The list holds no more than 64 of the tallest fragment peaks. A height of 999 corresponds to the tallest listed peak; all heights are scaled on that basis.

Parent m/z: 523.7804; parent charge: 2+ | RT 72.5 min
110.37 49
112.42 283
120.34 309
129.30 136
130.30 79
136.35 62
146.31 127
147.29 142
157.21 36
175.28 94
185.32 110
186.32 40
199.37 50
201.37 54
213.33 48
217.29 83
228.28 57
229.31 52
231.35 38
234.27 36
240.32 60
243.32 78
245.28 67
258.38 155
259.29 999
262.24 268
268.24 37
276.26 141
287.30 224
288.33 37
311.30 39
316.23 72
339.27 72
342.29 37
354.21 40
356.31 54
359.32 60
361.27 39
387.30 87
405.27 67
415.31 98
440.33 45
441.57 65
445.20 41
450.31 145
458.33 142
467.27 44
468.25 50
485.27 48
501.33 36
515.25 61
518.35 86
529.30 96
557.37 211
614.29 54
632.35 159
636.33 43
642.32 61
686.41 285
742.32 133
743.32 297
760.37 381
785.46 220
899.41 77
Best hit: unidentified
Precursor neutral mass: 1045.546 Da

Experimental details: The sample was obtained from Salmonella phage SPN3US. Sample conditions: material: cells; medium: M9CA medium with glucose. The protein sample was treated with trypsin for digestion. The spectra were recorded on Orbitrap Fusion Lumos. Fragments were measured at unit resolution, so match them within 0.5 m/z.